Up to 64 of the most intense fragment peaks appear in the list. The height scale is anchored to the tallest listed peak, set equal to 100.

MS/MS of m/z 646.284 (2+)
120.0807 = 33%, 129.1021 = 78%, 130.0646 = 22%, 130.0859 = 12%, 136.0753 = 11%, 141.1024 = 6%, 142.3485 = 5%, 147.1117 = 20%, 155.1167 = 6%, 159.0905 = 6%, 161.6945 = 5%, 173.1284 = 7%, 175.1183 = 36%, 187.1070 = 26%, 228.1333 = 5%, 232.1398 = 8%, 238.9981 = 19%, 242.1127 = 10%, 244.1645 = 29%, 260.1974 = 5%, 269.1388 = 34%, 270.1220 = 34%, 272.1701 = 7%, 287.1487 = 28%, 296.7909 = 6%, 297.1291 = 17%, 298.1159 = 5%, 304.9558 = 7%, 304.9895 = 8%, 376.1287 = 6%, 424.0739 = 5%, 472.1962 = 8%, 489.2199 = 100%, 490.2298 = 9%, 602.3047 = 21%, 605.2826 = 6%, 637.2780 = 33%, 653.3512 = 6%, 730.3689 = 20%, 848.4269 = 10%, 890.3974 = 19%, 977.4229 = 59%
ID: QWSC[Carbamidomethyl]QLPC[Carbamidomethyl]GR
Assignment confidence: 99%
Modified residues: carbamidomethylation on C4 and carbamidomethylation on C8
Formula: C53H82N18O16S2
Theoretical neutral mass: 1290.5598 Da
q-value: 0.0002
Source protein: Nuclear transcription factor, X-box binding-like 1 (Nfxl1, E9Q8I7)
Protein positions: 312-321
Measured neutral mass: 1290.553 Da
Order not fixed by the main ion series: Q1-W2, P7-C8
Fragment annotation:
489.2199: y4
977.4229: y8
175.1183: y1
637.2780: parent-18^2
287.1487: a2
602.3047: y5
730.3689: y6
890.3974: y7
297.1291: b2-18
472.1962: y4-17
232.1398: y2
376.1287: int(SC[Carbamidomethyl]Q)
159.0905: imm(W)
298.1159: b2-17

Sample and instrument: Species: Mus musculus. The sample: material: male germ cells; fraction: fraction 4. Peptides were produced with trypsin as the protease. The fragmentation method was HCD, and the measurements were made on Q Exactive HF.